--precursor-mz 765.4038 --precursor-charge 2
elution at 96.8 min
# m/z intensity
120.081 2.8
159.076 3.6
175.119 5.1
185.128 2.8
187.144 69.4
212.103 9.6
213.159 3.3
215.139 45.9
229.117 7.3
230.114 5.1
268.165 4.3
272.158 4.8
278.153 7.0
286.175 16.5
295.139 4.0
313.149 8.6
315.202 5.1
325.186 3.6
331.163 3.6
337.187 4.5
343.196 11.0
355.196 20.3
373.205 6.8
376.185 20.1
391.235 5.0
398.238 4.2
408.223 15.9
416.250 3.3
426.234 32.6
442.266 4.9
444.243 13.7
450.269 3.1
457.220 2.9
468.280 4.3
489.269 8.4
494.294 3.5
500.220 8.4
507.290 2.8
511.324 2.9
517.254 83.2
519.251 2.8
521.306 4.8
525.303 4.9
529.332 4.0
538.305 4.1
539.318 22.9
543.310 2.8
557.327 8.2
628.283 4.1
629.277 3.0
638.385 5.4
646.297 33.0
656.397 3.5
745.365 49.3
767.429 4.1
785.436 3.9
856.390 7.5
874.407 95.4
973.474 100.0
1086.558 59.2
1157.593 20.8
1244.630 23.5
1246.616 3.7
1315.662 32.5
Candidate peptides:
#1 TIASALVEVEPGGMR | confident
Formula: C65H112N18O22S
Calculated mass: 1528.7919 Da
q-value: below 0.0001
Protein: Oxalate decarboxylase (BATR1942_14555, A0ABN3ZFJ5)
Precursor neutral mass: 1528.793 Da
Order not fixed by the main ion series: T1-I2, P11-M14
Assignments:
175.119,y1
517.254,y5
646.297,y6
745.365,y7
874.407,y8
973.474,y9
1086.558,y10
1157.593,y11
1244.630,y12
1315.662,y13
215.139,b2
286.175,b3
373.205,b4
444.243,b5
557.327,b6
656.397,b7
785.436,b8
628.283,y6-H2O
856.390,y8-H2O
268.165,b3-H2O
355.196,b4-H2O
426.234,b5-H2O
539.318,b6-H2O
638.385,b7-H2O
767.429,b8-H2O
187.144,a2
416.250,a5
529.332,a6
159.076,internal AS
185.128,internal IA
212.103,internal PGG
213.159,internal LV
229.117,internal VE
230.114,internal ASA
272.158,internal IAS
343.196,internal IASA

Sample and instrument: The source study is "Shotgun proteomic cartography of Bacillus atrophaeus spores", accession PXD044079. Biological source: Bacillus atrophaeus ATCC 9372. Sample details: strain: ATCC 9372; material: spores; extract: SDS-PAGE single band, trypsin digest. For digestion, trypsin was used. What were the spectra measured on? Q Exactive HF.